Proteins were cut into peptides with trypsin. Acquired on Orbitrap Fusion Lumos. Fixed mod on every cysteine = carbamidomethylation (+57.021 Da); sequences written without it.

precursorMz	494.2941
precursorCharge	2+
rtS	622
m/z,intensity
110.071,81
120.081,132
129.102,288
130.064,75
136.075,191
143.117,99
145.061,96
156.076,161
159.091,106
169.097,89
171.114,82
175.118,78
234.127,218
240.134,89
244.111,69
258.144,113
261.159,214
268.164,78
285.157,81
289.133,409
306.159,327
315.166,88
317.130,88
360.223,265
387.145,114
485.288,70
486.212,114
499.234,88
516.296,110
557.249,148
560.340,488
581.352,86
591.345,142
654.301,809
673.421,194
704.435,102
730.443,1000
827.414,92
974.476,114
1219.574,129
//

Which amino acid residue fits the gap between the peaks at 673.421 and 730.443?
The spacing of 57.022 matches glycine (G), whose residue mass is 57.021.

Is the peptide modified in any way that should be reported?
No, nothing to report.

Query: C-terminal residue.
K, lysine.

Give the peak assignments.
y4 at 360.223, y6 at 560.340, y7 at 673.421, y8 at 730.443, b2 at 145.061, b3 at 258.144, b4 at 315.166, y1-H2O at 129.102, b3-H2O at 240.134, p-H2O++ at 485.288

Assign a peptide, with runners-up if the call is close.
SGLGLSIVGGK
Posterior probability: 99%

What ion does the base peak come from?
Ion: y8. m/z: 730.443. Corresponds to the last 8 residues (GLSIVGGK), charge 1+.

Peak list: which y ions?
y4, y6, y7 and y8.